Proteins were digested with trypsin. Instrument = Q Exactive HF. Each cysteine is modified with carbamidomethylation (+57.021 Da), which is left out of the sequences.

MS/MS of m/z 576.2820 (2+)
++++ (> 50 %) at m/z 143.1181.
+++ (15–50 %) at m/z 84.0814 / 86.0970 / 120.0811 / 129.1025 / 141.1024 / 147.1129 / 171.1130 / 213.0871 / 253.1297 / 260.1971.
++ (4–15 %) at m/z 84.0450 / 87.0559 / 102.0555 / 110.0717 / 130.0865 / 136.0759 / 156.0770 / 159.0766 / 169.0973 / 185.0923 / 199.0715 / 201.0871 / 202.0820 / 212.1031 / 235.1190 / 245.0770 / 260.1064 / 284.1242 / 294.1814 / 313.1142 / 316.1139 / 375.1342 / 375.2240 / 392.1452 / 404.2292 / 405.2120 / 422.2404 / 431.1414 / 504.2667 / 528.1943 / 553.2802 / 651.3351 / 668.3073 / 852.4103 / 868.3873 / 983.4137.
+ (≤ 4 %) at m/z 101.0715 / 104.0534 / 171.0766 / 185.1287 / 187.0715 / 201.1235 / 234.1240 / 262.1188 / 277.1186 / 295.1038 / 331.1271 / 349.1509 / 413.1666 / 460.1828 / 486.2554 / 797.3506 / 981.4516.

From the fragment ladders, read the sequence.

The precursor is at m/z 576.2820, its charge is 2+, and its neutral mass is 1150.549 Da.

y series, C-terminal end first, starting from the mass of water plus a proton (19.018):
y1 147.1129: +128.0951 = K
y2 260.1971: +113.0842 = L/I
y3 375.2240: +115.0269 = D
y4 504.2667: +129.0427 = E
y5 651.3351: +147.0684 = F
y7 852.4103: +201.0752 = a gap that could be N + S
y8 981.4516: +129.0413 = E
Whole peptide (MH+) minus the last y ion: 170.11 = a gap that could be A + V, or G + L/I

So far the sequence reads [170.11 Da]E[201.0752 Da]FEDLK, with masses in place of the unread parts. L is written for L/I.

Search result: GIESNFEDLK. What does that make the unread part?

GI accounts for the 170.11 gap (calc. 170.106).
SN accounts for the 201.0752 gap (calc. 201.075).
Calculated mass 1150.551 Da; observed 1150.549 Da.

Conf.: confident, 99%
Fragment matches: 84.0450 immonium E-H2O, 84.0814 immonium K-NH3, 86.0970 immonium L/I, 87.0559 immonium N, 102.0555 immonium E, 120.0811 immonium F, 129.1025 y(1)-H2O, 130.0865 y(1)-NH3, 143.1181 a(2), 147.1129 y(1), 171.1130 b(2), 202.0820 internal-SN, 234.1240 internal-NF-CO, 245.0770 internal-ED, 260.1971 y(2), 262.1188 internal-NF, 277.1186 internal-FE, 313.1142 internal-ESN-H2O, 331.1271 internal-ESN, 349.1509 internal-SNF, 375.2240 y(3), 392.1452 internal-FED, 486.2554 y(4)-H2O, 504.2667 y(4), 651.3351 y(5), 852.4103 y(7), 981.4516 y(8)